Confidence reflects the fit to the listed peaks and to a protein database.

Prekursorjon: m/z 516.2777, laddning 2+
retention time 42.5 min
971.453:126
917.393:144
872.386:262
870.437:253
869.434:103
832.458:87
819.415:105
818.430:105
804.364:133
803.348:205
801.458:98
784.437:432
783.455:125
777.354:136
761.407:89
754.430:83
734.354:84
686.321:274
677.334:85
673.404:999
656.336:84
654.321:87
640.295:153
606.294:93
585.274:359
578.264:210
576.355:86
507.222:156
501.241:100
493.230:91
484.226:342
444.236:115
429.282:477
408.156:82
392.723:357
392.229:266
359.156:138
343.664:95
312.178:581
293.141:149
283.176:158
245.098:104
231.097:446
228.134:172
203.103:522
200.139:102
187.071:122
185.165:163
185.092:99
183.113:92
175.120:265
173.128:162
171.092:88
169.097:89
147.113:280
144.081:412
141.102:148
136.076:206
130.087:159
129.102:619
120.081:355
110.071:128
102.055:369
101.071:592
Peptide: TEQPFPGKK (secure)
Elemental formula: C47H74N12O14; Share of listed intensity explained: 44%; Cleavages seen: 5 of 8; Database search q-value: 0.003; Neutral mass: 1030.541 Da; Residues the ladder does not order: T1-E2, P6-K8
Explained peaks: y1 (147.113) | y4 (429.282) | y5 (576.355) | y6 (673.404) | y7 (801.458) | b2 (231.097) | b3 (359.156) | y1-H2O (129.102) | y1-NH3 (130.087) | y7-NH3 (784.437) | y7-NH3^2 (392.723) | a2 (203.103) | int PGK (283.176) | Imm-Q (101.071) | Imm-E (102.055) | Imm-F (120.081)

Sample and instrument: The protease used was trypsin. Spectra were recorded on Orbitrap Exploris 480 using HCD fragmentation.